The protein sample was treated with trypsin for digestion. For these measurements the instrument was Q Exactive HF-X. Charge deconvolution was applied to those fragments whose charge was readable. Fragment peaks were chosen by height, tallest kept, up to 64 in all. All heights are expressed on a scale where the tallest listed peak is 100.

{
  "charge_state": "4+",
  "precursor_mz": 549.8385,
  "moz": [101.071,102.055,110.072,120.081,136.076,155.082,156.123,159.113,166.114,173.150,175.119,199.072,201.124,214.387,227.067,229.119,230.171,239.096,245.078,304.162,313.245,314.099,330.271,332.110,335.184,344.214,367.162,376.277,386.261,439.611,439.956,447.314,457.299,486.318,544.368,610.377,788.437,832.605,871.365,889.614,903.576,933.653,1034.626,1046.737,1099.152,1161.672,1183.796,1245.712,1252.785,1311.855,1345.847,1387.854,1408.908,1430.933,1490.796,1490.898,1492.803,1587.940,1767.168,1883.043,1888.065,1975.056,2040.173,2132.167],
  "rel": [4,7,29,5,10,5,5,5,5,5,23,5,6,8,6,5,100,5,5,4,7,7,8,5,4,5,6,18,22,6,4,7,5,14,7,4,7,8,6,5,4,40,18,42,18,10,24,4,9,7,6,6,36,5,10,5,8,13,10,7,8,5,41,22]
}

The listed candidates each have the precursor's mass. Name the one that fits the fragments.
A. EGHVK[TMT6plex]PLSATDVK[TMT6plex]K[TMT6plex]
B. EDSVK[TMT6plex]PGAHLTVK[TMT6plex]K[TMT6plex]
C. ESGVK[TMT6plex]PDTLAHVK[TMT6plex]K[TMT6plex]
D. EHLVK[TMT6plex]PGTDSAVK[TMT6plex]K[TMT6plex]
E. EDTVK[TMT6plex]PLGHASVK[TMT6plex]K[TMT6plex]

B, sequence EDSVK[TMT6plex]PGAHLTVK[TMT6plex]K[TMT6plex]. How many b and y ions match? 2 for A, 10 for B, 3 for C, 2 for D and 3 for E.

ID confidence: almost certain
Labelled peaks: 102.06 = a1 | 110.07 = imm. H | 227.07 = b2-H2O | 230.17 = intact tag | 245.08 = b2 | 314.10 = b3-H2O | 332.11 = b3 | 376.28 = y1 | 544.37 = int(SVK[TMT6plex]) | 788.44 = b5 | 832.61 = y3 | 933.65 = y4 | 1046.74 = y5 | 1183.80 = y6 | 1311.86 = y8 | 1408.91 = y9